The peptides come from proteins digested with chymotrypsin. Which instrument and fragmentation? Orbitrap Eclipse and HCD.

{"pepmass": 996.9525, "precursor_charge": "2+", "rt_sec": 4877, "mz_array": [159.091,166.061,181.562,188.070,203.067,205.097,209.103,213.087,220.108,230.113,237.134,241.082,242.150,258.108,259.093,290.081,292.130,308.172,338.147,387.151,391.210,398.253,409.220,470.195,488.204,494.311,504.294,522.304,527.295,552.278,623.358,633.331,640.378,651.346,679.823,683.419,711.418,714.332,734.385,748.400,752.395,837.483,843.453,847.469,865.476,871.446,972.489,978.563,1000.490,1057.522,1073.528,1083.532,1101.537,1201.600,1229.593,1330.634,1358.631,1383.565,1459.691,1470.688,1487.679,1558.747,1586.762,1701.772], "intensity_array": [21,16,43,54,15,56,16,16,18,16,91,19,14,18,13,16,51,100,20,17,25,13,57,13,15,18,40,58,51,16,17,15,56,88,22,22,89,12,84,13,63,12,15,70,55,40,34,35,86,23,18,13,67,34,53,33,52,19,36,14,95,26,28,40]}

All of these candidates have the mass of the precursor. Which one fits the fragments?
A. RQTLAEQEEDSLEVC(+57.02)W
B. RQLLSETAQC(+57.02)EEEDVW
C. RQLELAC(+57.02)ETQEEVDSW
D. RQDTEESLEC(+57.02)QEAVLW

C.

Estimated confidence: firm, 99%
Peak annotations:
1487.679: b12
711.418: b6
1000.490: b8
1101.537: b9
205.097: y1
640.378: b5
1229.593: b10
1358.631: b11
292.130: y2
527.295: b4
1701.772: b14
871.446: b7
1459.691: a12
972.489: a8
1201.600: a10
1586.762: b13
1558.747: a13
679.823: b11++
683.419: a6
159.091: imm. W
623.358: b5-NH3
387.151: int. QEE
843.453: a7
398.253: b3
1083.532: b9-H2O